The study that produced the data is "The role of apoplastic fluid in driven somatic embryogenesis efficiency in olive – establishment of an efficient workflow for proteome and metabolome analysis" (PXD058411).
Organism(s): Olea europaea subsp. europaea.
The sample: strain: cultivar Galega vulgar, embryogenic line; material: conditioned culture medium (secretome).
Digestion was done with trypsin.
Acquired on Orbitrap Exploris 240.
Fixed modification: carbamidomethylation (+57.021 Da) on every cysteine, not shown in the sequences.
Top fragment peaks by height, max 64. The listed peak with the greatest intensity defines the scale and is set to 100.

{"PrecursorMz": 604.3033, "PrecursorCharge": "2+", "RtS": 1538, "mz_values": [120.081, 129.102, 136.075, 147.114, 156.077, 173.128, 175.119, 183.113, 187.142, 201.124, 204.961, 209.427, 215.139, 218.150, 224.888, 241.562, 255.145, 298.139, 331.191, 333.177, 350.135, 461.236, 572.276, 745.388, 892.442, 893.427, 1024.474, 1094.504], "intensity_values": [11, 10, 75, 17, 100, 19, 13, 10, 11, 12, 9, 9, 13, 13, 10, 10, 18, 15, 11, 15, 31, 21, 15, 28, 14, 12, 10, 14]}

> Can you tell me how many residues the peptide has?
12 residues.

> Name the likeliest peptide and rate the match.
* LSDFGVQGADAK [near certain, 99%]

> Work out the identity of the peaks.
int SDF 350.14, y8 745.39, y5 461.24, a2 173.13, y1 147.11, y3 333.18, y6-NH3 572.28, b3-H2O 298.14, y11 1094.50, y9 892.44, y2 218.15, b2 201.12, F immonium 120.08, b2-H2O 183.11, y1-H2O 129.10